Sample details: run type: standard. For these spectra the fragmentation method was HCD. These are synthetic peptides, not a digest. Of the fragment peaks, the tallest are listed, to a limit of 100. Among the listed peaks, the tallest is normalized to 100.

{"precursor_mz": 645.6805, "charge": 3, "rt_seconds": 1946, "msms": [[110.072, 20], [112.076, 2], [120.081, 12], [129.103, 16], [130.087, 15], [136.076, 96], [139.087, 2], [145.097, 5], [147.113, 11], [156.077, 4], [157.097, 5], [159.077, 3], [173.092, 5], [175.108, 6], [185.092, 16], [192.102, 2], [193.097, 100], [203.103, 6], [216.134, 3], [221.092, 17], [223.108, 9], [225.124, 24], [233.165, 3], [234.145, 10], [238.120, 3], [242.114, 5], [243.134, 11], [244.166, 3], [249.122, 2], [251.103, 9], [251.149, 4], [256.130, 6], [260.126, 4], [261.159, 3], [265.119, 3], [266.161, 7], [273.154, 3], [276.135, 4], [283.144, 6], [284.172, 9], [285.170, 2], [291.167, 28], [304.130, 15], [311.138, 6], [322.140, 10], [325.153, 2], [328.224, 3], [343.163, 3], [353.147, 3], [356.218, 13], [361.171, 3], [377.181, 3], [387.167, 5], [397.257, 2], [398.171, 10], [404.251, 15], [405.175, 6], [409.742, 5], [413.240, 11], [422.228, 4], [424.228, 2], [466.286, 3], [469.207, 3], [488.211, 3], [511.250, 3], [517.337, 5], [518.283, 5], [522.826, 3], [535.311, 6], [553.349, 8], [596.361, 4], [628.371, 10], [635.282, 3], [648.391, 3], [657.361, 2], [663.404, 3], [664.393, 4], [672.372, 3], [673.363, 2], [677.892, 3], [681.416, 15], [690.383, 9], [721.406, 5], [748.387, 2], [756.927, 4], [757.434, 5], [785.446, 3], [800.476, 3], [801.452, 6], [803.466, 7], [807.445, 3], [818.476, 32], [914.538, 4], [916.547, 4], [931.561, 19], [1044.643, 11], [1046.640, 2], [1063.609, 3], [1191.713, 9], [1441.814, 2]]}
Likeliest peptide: GYTTASYFLLHQRIHK
Reliability: 99%
Mods: none; Calculated monoisotopic mass: 1934.0163 Da; Explained intensity: 70%; Backbone bonds with an ion: 13 of 15; Stretches of unproven order: G1-Y2, Q12-R13
What each peak is: 193.10 a2 | 136.08 imm Y | 818.48 y6 | 110.07 imm H | 931.56 y7 | 221.09 b2 | 185.09 internal-TT-H2O | 129.10 y1-H2O | 304.13 b3-H2O | 681.42 y5 | 130.09 y1-NH3 | 120.08 imm F | 1044.64 y8 | 147.11 y1 | 398.17 internal-SYF | 322.14 b3 | 284.17 y2 | 251.10 internal-SY | 1191.71 y9 | 223.11 internal-SY-CO | 266.16 y2-H2O | 405.18 b4-H2O | 203.10 internal-TT | 175.11 internal-TT-CO | 283.14 internal-YF-CO | 801.45 y6-NH3 | 311.14 internal-YF | 535.31 internal-LHQR | 409.74 y6++ | 721.41 y11++ | 757.43 y12++ isotope | 145.10 internal-TA-CO | 173.09 internal-TA | 242.11 internal-TAS-H2O | 596.36 y9++ | 756.93 y12++ | 251.15 internal-LH | 422.23 internal-HQR | 664.39 y5-NH3 | 260.13 internal-TAS | 914.54 y7-NH3 | 677.89 y10++ | 469.21 internal-ASYF | 265.12 internal-YT | 233.17 internal-FL-CO | 261.16 internal-FL | 522.83 y8++ | 159.08 internal-AS | 807.45 y13++ | 466.29 y7++ | 361.17 internal-TTAS | 285.17 internal-QR | 1441.81 y11 | 397.26 y3